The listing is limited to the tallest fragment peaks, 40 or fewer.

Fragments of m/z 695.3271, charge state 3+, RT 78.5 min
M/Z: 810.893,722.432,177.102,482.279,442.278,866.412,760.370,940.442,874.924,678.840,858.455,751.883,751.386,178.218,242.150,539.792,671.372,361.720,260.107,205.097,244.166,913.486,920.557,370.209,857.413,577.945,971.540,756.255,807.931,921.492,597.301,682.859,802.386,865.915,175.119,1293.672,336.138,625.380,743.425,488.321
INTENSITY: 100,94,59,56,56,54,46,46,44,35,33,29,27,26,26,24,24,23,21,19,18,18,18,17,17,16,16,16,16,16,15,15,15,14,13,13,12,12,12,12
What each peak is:
y1 +R: 175.119
y4 +LGP: 442.278
y8^2: 482.279
y9^2 +D: 539.792
y10^2 +D: 597.301
y11^2 +Y: 678.840
y12^2 +Y: 760.370
y13^2 +T: 810.893
y14^2 +Q: 874.924
y15^2 +M: 940.442
b2 +GF: 205.097
b3 +M: 336.138
y13-NH3^2: 802.386
y14-H2O^2: 865.915
y14-NH3^2: 866.412
a2: 177.102
internal MQ: 260.107
Match: GFMQTYYDDHLRDLGPR
Conf.: 0.99
Modified residues: none
Calculated mass: 2082.9582 Da
Precursor mass error: +0.6 ppm
Matched intensity: 55%
Backbone bonds with an ion: 10 of 16
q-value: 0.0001
Probably mixed in: LQQVLHAGSGPC[+57.0215]LPHLLSR (3+, m/z 695.05): b2 242.150, b3 370.209, y4 488.321, y5 625.380, y6 722.432, y12 1293.672

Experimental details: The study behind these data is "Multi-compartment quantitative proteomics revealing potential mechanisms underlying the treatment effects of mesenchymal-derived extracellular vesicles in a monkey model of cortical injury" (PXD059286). The sample is from Macaca mulatta. Aged female rhesus monkeys received a cortical injury to the hand area of primary motor cortex and were given intravenous vehicle (PBS) or mesenchymal stromal cell-derived extracellular vesicles; brain tissue, CSF and plasma proteomes were profiled over time. These runs are depleted plasma collected 14 days after injury, before the second infusion, from six monkeys. Conditions of this sample: material: depleted plasma; health: cortical injury of primary motor cortex; time: 14 days after injury (before second infusion). The protein sample was treated with trypsin for digestion. Fragmentation: HCD; instrument: Orbitrap Fusion Lumos.